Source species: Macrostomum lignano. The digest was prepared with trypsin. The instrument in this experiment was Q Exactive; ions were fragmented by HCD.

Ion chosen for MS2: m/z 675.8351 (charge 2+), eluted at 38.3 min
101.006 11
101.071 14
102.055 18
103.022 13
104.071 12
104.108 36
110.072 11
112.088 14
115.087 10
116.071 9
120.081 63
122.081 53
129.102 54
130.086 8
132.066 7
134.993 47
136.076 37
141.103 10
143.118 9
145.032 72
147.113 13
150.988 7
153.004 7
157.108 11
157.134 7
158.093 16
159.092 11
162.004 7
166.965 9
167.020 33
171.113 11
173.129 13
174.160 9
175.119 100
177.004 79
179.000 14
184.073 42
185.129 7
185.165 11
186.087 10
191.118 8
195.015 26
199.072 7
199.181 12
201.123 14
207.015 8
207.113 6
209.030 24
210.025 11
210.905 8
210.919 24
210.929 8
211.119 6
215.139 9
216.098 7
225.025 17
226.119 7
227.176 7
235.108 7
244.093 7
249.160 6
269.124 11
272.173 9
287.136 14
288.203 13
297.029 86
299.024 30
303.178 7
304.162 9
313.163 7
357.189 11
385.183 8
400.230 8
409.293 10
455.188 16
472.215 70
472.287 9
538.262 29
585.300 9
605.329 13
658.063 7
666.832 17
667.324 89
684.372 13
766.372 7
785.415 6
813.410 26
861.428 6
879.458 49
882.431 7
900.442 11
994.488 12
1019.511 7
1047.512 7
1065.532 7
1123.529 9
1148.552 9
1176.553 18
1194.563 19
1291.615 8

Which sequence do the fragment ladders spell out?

The precursor ion (m/z 675.8351, charge 2+) has a neutral mass of 1349.656 Da.

y series read C-terminus first; origin at water plus a proton (19.018):
y1 175.119: +156.101 = R
y2 304.162: +129.043 = E
y4 538.262: +234.100 = possibly A + Y, or F + S, or H + P (order not shown)
y6 766.372: +228.110 = possibly D + L/I, or E + V, or M + P (order not shown)
y7 879.458: +113.086 = L/I
y8 994.488: +115.030 = D
y9 1123.529: +129.041 = E
y10 1194.563: +71.034 = A
Spacing between the final y ion and MH+: 156.10 = R

Starting from a proton (1.007), the b series reads from the N-terminus:
b? 357.189: +356.182 = unidentified residues
b? 472.215: +115.026 = D
b? 585.300: +113.085 = L/I
b? 684.372: +99.072 = V
b? 813.410: +129.038 = E
b? 900.442: +87.032 = S
b? 1047.512: +147.070 = F
b? 1176.553: +129.041 = E
Step from the final b ion to the whole peptide (MH+ - H2O): 156.10 = R

The matched peptide reads RAEDLVESFER and has a calculated mass of 1349.658 Da. Caveat: nothing in these steps tells L from I.

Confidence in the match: very strong, 99%
Explained peaks:
immonium E	102.06
immonium R-NH3	112.09
immonium F	120.08
y1-H2O	157.11
y1-NH3	158.09
y1	175.12
b2-NH3	211.12
y2-NH3	287.14
y2	304.16
b3	357.19
b4-NH3	455.19
b4	472.22
y4	538.26
b5	585.30
precursor-H2O^2+	666.83
precursor-NH3^2+	667.32
b6	684.37
y6	766.37
a7	785.42
b7	813.41
y7	879.46
b8-H2O	882.43
b8	900.44
y8	994.49
a9	1019.51
b9	1047.51
y9	1123.53
a10	1148.55
b10	1176.55
y10	1194.56